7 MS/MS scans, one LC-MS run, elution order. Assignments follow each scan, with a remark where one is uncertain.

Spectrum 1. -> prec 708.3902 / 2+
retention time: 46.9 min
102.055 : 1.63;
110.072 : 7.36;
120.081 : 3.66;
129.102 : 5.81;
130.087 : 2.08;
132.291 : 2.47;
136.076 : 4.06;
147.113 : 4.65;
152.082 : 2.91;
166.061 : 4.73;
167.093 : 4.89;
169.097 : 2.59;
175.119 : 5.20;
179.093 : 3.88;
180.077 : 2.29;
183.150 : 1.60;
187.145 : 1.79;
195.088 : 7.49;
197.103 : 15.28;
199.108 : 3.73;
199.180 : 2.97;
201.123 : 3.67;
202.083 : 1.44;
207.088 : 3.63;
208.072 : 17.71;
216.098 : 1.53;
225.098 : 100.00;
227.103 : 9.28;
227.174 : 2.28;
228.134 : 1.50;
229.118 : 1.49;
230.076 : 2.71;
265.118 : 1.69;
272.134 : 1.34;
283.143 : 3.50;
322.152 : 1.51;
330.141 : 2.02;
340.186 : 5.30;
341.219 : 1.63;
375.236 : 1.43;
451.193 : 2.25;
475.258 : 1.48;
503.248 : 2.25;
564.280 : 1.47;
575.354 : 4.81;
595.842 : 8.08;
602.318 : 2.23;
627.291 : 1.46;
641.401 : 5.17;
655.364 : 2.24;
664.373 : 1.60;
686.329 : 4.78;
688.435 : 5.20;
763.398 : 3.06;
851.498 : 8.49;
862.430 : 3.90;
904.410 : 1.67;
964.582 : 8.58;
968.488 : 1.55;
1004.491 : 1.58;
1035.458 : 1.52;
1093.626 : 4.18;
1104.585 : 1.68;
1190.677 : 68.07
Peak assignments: 175.119 y1 +R, 375.236 y3 +SL, 575.354 y5 +SL, 688.435 y6 +L, 851.498 y7 +Y, 964.582 y8 +L, 1093.626 y9 +E, 1190.677 y10 +P, 595.842 y10^2, 664.373 y11^2 +H, 225.098 b2 +SH, 322.152 b3 +P, 451.193 b4 +E, 564.280 b5 +L, 655.364 y11-H2O^2, 207.088 b2-H2O, 197.103 a2, 199.108 PE-CO internal, 201.123 LS internal, 227.103 PE internal, 340.186 PEL internal, 503.248 PELY internal, 102.055 imm. E, 110.072 imm. H, 136.076 imm. Y
Top candidate: SHPELYLSLSLR isolated at M+1
Reliability: 99%
Not ruled out: none in contention

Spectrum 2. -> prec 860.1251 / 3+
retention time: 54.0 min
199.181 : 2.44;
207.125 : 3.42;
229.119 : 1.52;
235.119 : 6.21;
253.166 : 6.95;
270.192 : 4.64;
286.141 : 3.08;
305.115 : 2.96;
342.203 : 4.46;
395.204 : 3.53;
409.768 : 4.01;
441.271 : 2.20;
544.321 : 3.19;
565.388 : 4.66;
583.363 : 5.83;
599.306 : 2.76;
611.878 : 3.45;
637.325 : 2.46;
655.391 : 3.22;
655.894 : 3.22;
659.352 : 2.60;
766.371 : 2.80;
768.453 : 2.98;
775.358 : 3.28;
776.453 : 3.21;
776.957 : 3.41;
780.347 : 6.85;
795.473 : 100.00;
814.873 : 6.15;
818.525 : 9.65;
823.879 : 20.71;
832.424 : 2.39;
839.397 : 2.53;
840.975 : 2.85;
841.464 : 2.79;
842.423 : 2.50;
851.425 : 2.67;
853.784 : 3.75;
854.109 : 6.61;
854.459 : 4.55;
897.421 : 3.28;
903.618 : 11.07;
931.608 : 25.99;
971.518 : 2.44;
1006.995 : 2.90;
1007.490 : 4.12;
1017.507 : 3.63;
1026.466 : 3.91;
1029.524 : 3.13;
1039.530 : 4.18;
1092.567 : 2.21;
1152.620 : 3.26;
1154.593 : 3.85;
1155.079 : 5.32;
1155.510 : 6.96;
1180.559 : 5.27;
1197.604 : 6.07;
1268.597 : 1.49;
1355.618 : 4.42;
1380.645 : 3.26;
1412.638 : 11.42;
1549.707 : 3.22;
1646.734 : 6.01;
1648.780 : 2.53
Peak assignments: 395.204 y3 +GYR, 637.325 y5 +IE, 766.371 y6 +E, 897.421 y7 +M, 1026.466 y8 +E, 1155.510 y9 +E, 1268.597 y10 +L, 1355.618 y11 +S, 1412.638 y12 +G, 1549.707 y13 +H, 775.358 y13^2, 1646.734 y14 +P, 823.879 y14^2, 1006.995 y18^2, 1154.593 y21^2 +PVV, 270.192 b2 +IR, 565.388 b5 +PVV, 818.525 b8 +PVG, 409.768 b8^2, 931.608 b9 +I, 583.363 b11^2 +PH, 611.878 b12^2 +G, 655.391 b13^2 +S, 776.453 b15^2 +LE, 840.975 b16^2 +E, 814.873 y14-H2O^2, 253.166 b2-NH3, 903.618 a9, 853.784 parent-H2O^3, 854.109 parent-NH3^3, 207.125 PH-CO internal, 235.119 PH internal, 655.894 b13^2 M+1, 776.957 b15^2 M+1, 1007.490 y18^2 M+1
Top candidate: IRPVVPVGIPHGSLEEMEIEGYR isolated at M+1
Reliability: 99%
Not ruled out: none in contention

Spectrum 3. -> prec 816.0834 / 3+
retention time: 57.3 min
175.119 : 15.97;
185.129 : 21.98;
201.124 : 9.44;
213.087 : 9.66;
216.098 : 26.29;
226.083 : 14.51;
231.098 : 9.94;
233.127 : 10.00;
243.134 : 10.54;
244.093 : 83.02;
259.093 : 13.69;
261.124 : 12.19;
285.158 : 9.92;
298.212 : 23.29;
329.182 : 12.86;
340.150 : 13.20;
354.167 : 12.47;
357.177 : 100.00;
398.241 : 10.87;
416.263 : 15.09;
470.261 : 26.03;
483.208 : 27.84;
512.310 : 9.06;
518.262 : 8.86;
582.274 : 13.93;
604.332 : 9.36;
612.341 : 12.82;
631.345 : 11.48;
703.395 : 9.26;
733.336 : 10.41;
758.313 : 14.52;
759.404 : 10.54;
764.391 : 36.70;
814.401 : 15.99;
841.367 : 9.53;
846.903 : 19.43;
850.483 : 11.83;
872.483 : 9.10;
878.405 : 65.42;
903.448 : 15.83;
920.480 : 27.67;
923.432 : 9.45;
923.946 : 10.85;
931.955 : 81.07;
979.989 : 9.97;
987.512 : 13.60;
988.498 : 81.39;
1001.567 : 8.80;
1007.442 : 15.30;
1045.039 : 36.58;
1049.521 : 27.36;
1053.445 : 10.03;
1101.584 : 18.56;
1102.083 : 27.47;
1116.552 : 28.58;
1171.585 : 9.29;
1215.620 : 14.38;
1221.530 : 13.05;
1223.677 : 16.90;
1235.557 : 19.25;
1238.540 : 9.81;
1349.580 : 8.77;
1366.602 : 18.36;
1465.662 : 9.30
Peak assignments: 1238.540 y10, 1366.602 y11 +Q, 1465.662 y12 +V, 733.336 y12^2, 846.903 y14^2 +NL, 903.448 y15^2 +L, 931.955 y16^2 +G, 988.498 y17^2 +L, 1045.039 y18^2 +L, 1101.584 y19^2 +L, 244.093 b2 +NE, 357.177 b3 +L, 470.261 b4 +L, 1349.580 y11-NH3, 923.432 y16-NH3^2, 979.989 y17-NH3^2, 226.083 b2-H2O, 340.150 b3-NH3, 216.098 a2, 329.182 a3, 231.098 EE-CO internal, 243.134 EL internal, 259.093 EE internal, 285.158 GLN internal, 398.241 LGLN internal, 1102.083 y19^2 M+1
Top candidate: NELLLGLNLVQNDEERNNGYK isolated at M+1
Reliability: 90%
Not ruled out: none in contention

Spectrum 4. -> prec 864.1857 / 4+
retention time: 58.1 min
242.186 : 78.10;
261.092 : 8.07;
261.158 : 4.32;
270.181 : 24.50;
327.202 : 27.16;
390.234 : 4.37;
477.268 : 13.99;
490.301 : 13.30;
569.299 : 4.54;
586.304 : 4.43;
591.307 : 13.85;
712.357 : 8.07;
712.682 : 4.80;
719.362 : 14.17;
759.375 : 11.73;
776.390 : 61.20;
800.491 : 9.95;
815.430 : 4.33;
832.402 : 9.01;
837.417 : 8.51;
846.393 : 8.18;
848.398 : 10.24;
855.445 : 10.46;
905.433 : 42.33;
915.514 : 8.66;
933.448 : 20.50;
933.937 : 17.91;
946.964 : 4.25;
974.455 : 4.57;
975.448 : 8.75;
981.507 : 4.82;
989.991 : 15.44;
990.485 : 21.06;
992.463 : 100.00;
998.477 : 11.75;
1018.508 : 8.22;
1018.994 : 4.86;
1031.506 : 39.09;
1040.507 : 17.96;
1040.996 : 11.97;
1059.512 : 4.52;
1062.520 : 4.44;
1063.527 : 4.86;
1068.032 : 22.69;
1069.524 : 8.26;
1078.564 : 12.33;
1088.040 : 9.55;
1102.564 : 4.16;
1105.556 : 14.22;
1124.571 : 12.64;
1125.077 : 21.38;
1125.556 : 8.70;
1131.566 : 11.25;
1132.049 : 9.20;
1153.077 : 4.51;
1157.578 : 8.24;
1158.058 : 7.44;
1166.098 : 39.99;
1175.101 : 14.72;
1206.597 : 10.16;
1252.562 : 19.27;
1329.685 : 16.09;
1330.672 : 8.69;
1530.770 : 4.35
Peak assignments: 390.234 y4, 477.268 y5 +S, 591.307 y6 +N, 719.362 y7 +Q, 776.390 y8 +G, 905.433 y9 +E, 992.463 y10 +S, 1105.556 y11 +I, 1206.597 y12 +T, 270.181 b2 +[Carbamidomethyl]-VI, 327.202 b3 +G, 1068.032 b19^2, 712.357 b19^3, 1124.571 b20^2 +L, 1175.101 b21^2 +T, 974.455 y10-H2O, 975.448 y10-NH3, 946.964 y18-H2O^2, 1059.512 b19-NH3^2, 1166.098 b21-H2O^2, 1330.672 b24-H2O^2, 242.186 a2, 261.158 IF internal, 1125.077 b20^2 M+1
Top candidate: [Carbamidomethyl]-VIGLNGNIGEERPHEIFSDLTISEGQNSGSVK
Reliability: 35%
Not ruled out: none in contention

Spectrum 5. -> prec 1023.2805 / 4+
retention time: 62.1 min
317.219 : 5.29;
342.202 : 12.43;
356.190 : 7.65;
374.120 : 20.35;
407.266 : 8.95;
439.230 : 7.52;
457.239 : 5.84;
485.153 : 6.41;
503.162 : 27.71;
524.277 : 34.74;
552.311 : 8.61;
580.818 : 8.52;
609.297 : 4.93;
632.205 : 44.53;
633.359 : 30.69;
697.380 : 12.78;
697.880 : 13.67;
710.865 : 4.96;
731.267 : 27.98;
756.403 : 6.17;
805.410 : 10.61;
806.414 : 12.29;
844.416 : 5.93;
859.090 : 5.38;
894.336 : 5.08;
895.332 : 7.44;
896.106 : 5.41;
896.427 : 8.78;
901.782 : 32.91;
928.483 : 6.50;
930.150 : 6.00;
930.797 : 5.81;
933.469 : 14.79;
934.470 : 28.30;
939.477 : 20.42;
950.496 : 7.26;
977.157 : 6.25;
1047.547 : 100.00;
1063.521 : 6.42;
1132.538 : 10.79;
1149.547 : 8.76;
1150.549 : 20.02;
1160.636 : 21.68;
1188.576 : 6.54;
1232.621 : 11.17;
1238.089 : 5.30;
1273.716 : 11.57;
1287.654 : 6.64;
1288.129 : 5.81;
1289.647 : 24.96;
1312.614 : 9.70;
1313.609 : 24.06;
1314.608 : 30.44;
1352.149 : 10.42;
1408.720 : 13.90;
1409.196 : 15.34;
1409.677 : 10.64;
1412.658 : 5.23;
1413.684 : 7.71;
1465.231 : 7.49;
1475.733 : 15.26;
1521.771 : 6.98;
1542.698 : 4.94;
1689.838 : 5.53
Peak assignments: 317.219 y3 +LGK, 950.496 y8, 1047.547 y9 +P, 524.277 y9^2, 1160.636 y10 +L, 580.818 y10^2, 1273.716 y11 +I, 342.202 b3 +VLE, 1287.654 b23^2, 1352.149 b24^2 +E, 901.782 b24^3, 1408.720 b25^2 +I, 939.477 b25^3, 1465.231 b26^2 +I, 977.157 b26^3, 1521.771 b27^2 +L, 933.469 y8-NH3, 356.190 NLQ internal, 934.470 y8-NH3 M+1
Top candidate: VLEVNLQGNKNWNEADGKHNAEIEIILPNDQYLLGK isolated at M+1
Reliability: 20%
Not ruled out: VLEVN[Deamidated]LQGNKNWNEADGKHNAEIEIILPNDQYLLGK (10%); VLEVNLQGNKNWN[Deamidated]EADGKHNAEIEIILPNDQYLLGK (10%); VLEVNLQGNKN[Deamidated]WNEADGKHNAEIEIILPNDQYLLGK (5%)
The extra dalton could be deamidation or an isotope peak.

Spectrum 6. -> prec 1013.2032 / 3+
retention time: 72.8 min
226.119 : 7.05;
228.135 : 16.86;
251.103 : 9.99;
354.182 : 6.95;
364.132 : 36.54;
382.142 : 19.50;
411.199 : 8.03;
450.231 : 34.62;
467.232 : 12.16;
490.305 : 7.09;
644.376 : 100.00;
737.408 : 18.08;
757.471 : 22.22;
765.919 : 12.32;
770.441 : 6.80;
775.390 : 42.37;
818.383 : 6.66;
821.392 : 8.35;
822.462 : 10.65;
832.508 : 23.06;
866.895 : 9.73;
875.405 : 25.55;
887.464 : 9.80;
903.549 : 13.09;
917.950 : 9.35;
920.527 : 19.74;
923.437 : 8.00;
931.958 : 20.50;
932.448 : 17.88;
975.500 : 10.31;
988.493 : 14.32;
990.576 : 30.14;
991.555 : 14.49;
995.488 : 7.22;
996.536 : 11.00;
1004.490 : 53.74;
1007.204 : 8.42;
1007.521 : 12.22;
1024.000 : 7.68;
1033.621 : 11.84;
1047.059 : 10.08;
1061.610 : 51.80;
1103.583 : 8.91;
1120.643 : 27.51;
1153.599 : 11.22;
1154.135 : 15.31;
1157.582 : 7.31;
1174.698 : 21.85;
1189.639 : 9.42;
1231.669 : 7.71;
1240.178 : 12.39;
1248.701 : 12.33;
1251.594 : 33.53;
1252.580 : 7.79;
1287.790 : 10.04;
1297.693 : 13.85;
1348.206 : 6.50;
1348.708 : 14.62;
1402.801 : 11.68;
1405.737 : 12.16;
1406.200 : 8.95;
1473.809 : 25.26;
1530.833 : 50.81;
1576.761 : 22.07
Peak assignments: 832.508 y7, 903.549 y8 +A, 990.576 y9 +S, 1061.610 y10 +A, 1174.698 y11 +I, 1287.790 y12 +L, 1402.801 y13 +D, 770.441 y14^2 +H, 996.536 y18^2, 1047.059 y19^2 +T, 1103.583 y20^2 +L, 1154.135 y21^2 +T, 1189.639 y22^2 +A, 1240.178 y23^2 +T, 1297.693 y24^2 +D, 1348.206 y25^2 +T, 228.135 b2 +IN, 875.405 b16^2, 931.958 b17^2 +L, 988.493 b18^2 +I, 1024.000 b19^2 +A, 1231.669 y23-NH3^2, 1251.594 b12-H2O, 1252.580 b12-NH3, 866.895 b16-NH3^2, 923.437 b17-NH3^2, 1007.204 parent-NH3^3, 1348.708 y25^2 M+1
Top candidate: INNTDTATLTHSEVHDLIASAGLQFVLR isolated at M+1
Reliability: 99%
Not ruled out: none in contention

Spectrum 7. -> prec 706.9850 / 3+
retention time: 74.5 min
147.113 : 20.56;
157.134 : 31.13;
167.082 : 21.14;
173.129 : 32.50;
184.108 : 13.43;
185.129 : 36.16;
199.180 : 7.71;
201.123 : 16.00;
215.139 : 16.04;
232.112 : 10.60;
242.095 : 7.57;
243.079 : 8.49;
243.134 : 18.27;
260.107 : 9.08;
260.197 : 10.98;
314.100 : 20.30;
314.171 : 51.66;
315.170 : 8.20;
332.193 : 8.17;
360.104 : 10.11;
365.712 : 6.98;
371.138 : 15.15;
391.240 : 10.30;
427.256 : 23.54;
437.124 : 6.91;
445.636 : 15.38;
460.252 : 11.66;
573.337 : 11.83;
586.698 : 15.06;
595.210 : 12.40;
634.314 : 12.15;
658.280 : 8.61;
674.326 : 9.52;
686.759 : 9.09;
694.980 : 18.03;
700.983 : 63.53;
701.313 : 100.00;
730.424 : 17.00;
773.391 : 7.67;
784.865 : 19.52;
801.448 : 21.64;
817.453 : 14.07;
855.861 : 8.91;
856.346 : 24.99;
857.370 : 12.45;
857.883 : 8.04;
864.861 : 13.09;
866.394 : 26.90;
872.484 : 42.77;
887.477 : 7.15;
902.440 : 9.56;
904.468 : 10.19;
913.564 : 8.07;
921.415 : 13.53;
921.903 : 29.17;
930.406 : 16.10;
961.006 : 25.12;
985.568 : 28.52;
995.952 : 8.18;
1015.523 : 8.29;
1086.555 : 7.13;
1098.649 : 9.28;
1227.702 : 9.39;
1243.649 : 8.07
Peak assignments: 147.113 y1 +K, 260.197 y2 +L, 391.240 y3 +M, 730.424 y6 +PIE, 365.712 y6^2, 817.453 y7 +S, 784.865 y14^2, 866.394 y15^2 +Y, 995.952 y17^2 +MQ, 260.107 b2 +QM, 857.883 y15-NH3^2, 921.415 y16-H2O^2, 921.903 y16-NH3^2, 242.095 b2-H2O, 243.079 b2-NH3, 371.138 b3-NH3, 232.112 a2, 700.983 parent-H2O^3, 701.313 parent-NH3^3
Top candidate: QMQYGEDLGELSPIEMLK + a calcium ion in place of two protons (+37.947 Da) (site open)
Reliability: 90%
Not ruled out: none in contention

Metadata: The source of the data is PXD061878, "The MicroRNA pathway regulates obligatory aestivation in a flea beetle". The sample material stems from Psylliodes chrysocephalus. Sample conditions: material: whole body, adult females (pool of 4). Peptides were generated by digestion with trypsin. Recorded with HCD fragmentation (instrument: Q Exactive).